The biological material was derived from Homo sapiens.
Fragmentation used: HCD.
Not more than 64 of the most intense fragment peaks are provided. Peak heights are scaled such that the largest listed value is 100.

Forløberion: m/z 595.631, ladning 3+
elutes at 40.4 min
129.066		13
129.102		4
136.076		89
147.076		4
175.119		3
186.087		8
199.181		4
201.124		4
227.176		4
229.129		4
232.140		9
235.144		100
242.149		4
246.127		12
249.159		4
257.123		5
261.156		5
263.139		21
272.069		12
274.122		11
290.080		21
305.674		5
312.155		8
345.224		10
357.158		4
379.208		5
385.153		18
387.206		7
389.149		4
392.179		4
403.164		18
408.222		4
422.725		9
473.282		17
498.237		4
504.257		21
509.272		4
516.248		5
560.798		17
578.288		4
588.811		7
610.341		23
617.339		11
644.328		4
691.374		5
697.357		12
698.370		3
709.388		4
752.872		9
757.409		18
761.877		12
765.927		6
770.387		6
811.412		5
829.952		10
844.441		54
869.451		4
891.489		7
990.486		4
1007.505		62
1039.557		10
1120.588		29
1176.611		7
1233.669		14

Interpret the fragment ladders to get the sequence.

The 3+ precursor ion, m/z 595.631, has neutral mass 1783.871 Da.

y series read C-terminus first; origin at water plus a proton (19.018):
y1 175.119: +156.101 = R
y2 232.140: +57.021 = G
y3 345.224: +113.084 = L/I
y4 473.282: +128.058 = Q
y5 610.341: +137.059 = H
y6 757.409: +147.068 = F
y7 844.441: +87.032 = S
y8 1007.505: +163.064 = Y
y9 1120.588: +113.083 = L/I
y10 1233.669: +113.081 = L/I
MH+ exceeds the last y ion by 551.21, corresponding to a gap, not read here

b ions in order from the N-terminus, measured from a proton (1.007):
b2 263.139: +262.132 = possibly V + Y (order not shown)
b3 392.179: +129.040 = E

Across the two ladders, b 392.179 to the complement of y 1233.669: 160.04 = C(+57.02)

Putting the steps together: [262.132]EC[Carbamidomethyl]LLYSFHQLGR. This is not a full sequence. Each L may be isoleucine.

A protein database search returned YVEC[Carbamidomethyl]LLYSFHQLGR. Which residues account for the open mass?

262.132 Da is YV, whose residues add up to 262.132.
Calculated mass 1783.872 Da; observed 1783.871 Da.

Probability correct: 0.99
Labelled peaks: 175.119 y1, 232.140 y2, 345.224 y3, 473.282 y4, 610.341 y5, 305.674 y5^2+, 757.409 y6, 379.208 y6^2+, 844.441 y7, 422.725 y7^2+, 1007.505 y8, 504.257 y8^2+, 1120.588 y9, 560.798 y9^2+, 1233.669 y10, 617.339 y10^2+, 697.357 y11^2+, 761.877 y12^2+, 811.412 y13^2+, 263.139 b2, 392.179 b3, 990.486 y8-17, 752.872 y12-18^2+, 235.144 a2, 199.181 int(LL-28), 227.176 int(LL), 242.149 int(QL), 246.127 int(C[Carbamidomethyl]L-28), 272.069 int(EC[Carbamidomethyl]-18), 274.122 int(C[Carbamidomethyl]L), 290.080 int(EC[Carbamidomethyl]), 385.153 int(EC[Carbamidomethyl]L-18), 387.206 int(C[Carbamidomethyl]LL), 389.149 int(VEC[Carbamidomethyl]), 403.164 int(EC[Carbamidomethyl]L), 516.248 int(EC[Carbamidomethyl]LL), 136.076 imm. Y
Another precursor seems to contribute: GAGALLQHGLVNFTFNK, 3+, precursor 596.32. Ions: 129.066 b2, 186.087 b3, 257.123 b4, 261.156 y2, 408.222 y3, 509.272 y4, 770.387 y6, 869.451 y7, 1039.557 y9, 1176.611 y10